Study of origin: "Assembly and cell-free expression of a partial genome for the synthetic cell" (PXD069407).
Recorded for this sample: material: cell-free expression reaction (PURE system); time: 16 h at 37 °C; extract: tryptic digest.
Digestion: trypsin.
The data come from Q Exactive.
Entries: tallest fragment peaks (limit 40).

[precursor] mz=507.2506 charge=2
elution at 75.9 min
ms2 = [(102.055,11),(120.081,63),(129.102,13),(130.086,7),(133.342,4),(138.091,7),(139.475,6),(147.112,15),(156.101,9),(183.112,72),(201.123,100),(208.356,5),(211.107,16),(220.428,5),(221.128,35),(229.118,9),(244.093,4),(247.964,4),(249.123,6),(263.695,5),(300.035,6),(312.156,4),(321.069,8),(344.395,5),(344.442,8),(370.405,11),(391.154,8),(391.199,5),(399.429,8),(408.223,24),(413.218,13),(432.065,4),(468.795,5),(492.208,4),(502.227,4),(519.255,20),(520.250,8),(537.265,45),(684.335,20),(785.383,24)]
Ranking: {"EVTFENFK": "99%"}
Formula: C47H68N10O15 | Theoretical neutral mass: 1012.4866 Da | Precursor error: +0.1 ppm | Matched intensity: 67% | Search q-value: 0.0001
Peak identities: 102.055 is a1, 120.081 is immonium F, 129.102 is y1-H2O, 130.086 is y1-NH3, 147.112 is y1, 201.123 is a2, 211.107 is b2-H2O, 221.128 is internal TF-CO, 229.118 is b2, 244.093 is internal EN, 249.123 is internal TF, 312.156 is b3-H2O, 391.199 is y3-NH3, 408.223 is y3, 492.208 is internal TFEN, 519.255 is y4-H2O, 537.265 is y4, 684.335 is y5, 785.383 is y6